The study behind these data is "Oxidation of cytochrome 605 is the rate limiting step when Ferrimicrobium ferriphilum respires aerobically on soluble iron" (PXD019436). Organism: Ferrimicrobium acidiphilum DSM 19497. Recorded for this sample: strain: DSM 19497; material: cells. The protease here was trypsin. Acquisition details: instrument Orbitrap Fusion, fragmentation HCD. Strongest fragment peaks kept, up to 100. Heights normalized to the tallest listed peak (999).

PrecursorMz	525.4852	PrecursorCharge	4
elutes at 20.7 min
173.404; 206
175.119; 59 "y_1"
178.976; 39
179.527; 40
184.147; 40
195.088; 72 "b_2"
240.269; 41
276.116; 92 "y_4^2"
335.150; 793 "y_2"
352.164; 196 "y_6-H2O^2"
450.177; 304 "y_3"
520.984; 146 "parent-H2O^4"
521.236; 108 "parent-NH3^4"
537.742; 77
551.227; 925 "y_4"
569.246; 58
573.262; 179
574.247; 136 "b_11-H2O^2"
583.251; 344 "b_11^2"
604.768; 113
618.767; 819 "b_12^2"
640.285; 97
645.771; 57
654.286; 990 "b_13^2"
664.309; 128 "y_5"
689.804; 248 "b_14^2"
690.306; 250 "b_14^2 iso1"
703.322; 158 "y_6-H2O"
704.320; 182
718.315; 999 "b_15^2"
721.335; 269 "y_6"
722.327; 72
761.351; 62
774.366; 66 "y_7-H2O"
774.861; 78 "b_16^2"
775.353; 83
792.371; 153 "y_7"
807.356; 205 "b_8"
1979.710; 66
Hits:
1) HGPTYGGHPTC[Carbamidomethyl]AAAGLTN[Deamidated]C[Carbamidomethyl]R	99%
Theoretical neutral mass: 2097.9109 Da | Mass error: +0.4 ppm | Matched intensity: 84% | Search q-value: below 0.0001 | Neutral mass: 2097.912 Da | Order not shown by the fragments: H1-G2, P3-H8, P9-C11